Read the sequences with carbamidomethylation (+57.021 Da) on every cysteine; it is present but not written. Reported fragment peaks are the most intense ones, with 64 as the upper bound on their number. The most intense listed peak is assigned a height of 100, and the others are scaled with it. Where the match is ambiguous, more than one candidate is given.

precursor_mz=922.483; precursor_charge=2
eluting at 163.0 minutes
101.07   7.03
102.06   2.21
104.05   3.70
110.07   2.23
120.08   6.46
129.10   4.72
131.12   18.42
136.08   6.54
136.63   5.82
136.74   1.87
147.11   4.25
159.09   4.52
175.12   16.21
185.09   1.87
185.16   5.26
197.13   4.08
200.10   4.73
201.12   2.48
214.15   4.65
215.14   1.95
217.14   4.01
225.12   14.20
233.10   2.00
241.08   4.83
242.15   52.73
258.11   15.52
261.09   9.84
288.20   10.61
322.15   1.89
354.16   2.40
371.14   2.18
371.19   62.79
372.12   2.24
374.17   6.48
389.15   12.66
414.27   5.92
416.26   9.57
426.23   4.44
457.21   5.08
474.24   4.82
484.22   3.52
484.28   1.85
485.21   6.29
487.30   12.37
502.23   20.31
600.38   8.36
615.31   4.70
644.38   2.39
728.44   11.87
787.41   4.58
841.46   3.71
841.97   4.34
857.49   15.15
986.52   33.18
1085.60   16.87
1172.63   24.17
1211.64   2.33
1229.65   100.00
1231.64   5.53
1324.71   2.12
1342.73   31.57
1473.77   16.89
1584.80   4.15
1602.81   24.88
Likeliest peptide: IQEMIGSVEEQLAQLR
Match probability: 99%
Modified residues: none | Elemental formula: C78H134N22O27S | Calculated monoisotopic mass: 1842.9509 Da | Share of listed intensity explained: 82% | Bond coverage: 14 of 15 | Source protein: Keratin, type I cytoskeletal 14 (KRT14, P02533) | Residues: 373-388 | Neutral mass: 1842.951 Da | Stretches of unproven order: I1-Q2
Identified fragments:
y1 175.12
y2 288.20
y3 416.26
y4 487.30
y5 600.38
y6 728.44
y7 857.49
y8 986.52
y9 1085.60
y10 1172.63
y11 1229.65
y12 1342.73
y13 1473.77
y14 1602.81
b2 242.15
b3 371.19
b4 502.23
b5 615.31
y11-H2O 1211.64
y12-H2O 1324.71
y14-H2O 1584.80
b2-NH3 225.12
b3-NH3 354.16
b4-H2O 484.22
b4-NH3 485.21
a2 214.15
a4 474.24
int AQ 200.10
int EM-CO 233.10
int QE 258.11
int EM 261.09
int EMI 374.17
int QEM 389.15
immonium Q 101.07
immonium E 102.06
immonium M 104.05

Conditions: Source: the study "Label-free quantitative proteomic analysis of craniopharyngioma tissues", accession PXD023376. Organism(s): Homo sapiens. The sample: material: tumor tissue; clinical group: adamantinomatous craniopharyngioma. Enzyme used for proteolysis: trypsin. The instrument was Q Exactive Plus, and the fragmentation method was HCD.